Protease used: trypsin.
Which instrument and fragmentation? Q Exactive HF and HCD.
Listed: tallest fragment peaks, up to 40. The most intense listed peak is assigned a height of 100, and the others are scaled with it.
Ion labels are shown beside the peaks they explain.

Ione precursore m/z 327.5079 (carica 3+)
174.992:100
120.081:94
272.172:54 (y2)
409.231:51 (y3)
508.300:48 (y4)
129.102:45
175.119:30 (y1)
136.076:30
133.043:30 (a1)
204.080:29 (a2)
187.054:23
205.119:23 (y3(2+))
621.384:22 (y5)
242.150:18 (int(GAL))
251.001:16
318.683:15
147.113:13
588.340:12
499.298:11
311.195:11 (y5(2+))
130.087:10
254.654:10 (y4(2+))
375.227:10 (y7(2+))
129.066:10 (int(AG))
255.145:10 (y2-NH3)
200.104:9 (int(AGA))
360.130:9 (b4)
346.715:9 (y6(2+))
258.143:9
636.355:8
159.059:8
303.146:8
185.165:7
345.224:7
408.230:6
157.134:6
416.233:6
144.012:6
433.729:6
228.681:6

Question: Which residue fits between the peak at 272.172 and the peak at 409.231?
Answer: For a gap of 137.059, the match is histidine (H), with residue mass 137.059.

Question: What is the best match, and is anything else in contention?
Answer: C(cam)AGALVHPR (99%)

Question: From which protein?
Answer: Azurocidin (AZU1, P80015), residues 52 to 60 (other genes whose proteins hold it: 2).

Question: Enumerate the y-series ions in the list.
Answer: y1, y2, y3, y4, y5, y6 and y7.

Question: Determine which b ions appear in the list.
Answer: b4.